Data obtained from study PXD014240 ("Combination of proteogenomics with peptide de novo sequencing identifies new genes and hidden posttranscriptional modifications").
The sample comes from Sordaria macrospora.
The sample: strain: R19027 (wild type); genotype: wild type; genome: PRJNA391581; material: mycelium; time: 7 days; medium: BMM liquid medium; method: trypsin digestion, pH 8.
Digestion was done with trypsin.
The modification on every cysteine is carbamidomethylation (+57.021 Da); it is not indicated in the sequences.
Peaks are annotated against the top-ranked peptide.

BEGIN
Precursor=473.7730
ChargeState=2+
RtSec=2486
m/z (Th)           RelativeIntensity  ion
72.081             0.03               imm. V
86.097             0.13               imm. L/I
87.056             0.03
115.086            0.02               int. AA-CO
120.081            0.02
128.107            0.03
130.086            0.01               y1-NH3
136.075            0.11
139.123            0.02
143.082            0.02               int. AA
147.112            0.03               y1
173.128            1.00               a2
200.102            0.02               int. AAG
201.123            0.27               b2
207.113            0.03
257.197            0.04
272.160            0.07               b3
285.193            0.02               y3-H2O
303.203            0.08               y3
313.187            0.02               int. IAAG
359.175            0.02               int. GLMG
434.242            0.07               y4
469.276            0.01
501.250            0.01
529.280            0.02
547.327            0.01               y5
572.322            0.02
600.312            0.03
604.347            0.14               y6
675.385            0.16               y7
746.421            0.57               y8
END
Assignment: SIAAGLMGVK (prob. 99%)
Share of listed intensity explained: 88%
Bond coverage: 7 of 9
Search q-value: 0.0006
Species: Sordaria macrospora